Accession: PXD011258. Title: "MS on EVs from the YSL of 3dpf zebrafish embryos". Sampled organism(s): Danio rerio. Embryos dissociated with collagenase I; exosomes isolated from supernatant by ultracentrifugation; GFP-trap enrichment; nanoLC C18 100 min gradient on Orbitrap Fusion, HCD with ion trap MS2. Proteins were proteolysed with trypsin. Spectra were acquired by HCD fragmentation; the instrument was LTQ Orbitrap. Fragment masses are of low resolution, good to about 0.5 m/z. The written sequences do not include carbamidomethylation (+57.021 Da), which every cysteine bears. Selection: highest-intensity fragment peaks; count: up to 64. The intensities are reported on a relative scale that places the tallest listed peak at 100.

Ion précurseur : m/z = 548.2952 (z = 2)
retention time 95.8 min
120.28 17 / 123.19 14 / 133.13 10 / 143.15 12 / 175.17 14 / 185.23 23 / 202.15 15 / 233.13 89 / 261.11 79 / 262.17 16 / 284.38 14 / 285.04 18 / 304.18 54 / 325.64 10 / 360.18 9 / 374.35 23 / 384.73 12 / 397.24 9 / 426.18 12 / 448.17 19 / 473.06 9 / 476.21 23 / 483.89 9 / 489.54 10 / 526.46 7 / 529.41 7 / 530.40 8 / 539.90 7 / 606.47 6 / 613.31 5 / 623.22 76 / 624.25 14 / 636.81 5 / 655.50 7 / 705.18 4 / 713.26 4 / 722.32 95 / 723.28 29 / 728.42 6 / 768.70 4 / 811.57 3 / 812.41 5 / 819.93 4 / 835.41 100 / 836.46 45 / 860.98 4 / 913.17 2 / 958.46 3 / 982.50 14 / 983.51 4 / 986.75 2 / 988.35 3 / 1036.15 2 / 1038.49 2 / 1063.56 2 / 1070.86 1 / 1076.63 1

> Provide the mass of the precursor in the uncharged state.
Using (m/z − 1.00728) × 2, the mass is 1094.576 Da.

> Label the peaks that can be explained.
- 835.41: y7
- 722.32: y6
- 233.13: a2
- 261.11: b2
- 623.22: y5
- 304.18: y2
- 836.46: y7 iso1
- 723.28: y6 iso1
- 374.35: b3
- 476.21: y4
- 982.50: y8
- 624.25: y5 iso1
- 175.17: y1
- 983.51: y8 iso1

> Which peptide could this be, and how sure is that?
LFIVFGDER
Probability: 99%

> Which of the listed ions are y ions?
y1, y2, y4, y5, y6, y7 and y8.

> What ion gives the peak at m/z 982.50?
The signal at m/z 982.50 corresponds to y8, namely the last 8 residues (FIVFGDER), charge 1+.